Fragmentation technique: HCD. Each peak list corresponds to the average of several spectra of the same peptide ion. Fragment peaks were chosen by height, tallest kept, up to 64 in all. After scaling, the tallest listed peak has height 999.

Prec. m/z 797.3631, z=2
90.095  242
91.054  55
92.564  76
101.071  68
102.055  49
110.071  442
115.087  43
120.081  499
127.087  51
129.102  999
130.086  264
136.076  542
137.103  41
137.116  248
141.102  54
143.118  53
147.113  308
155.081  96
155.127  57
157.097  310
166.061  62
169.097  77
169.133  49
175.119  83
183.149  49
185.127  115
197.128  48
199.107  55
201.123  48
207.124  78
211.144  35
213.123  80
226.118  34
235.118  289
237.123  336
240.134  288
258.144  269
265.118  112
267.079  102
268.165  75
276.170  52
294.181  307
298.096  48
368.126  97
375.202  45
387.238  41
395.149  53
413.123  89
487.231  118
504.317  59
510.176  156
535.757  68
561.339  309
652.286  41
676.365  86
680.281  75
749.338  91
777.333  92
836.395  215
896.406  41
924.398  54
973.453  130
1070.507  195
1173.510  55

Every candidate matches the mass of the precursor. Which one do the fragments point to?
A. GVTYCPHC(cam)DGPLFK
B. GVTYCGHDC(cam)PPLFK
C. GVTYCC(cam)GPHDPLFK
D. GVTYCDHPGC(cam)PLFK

A; GVTYCPHC(cam)DGPLFK.

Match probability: 99%
Annotated peaks:
  147.113 y1+
  294.181 y2+
  504.317 y4+
  561.339 y5+
  676.365 y6+
  836.395 y7+
  973.453 y8+
  487.231 y8++
  1070.507 y9+
  535.757 y9++
  1173.510 y10+
  157.097 b2+
  258.144 b3+
  130.086 y1-NH3+
  276.170 y2-H2O+
  240.134 b3-H2O+
  129.102 a2+
  127.087 int. GP-CO
  155.081 int. GP
  183.149 int. PL-CO
  201.123 int. VT
  207.124 int. PH-CO
  211.144 int. PL
  235.118 int. PH
  237.123 int. TY-CO
  265.118 int. TY
  267.079 int. YC
  268.165 int. GPL
  298.096 int. HC(cam)
  368.126 int. TYC
  395.149 int. PHC(cam)
  413.123 int. HC(cam)D
  510.176 int. PHC(cam)D
  110.071 immonium H
  120.081 immonium F
  136.076 immonium Y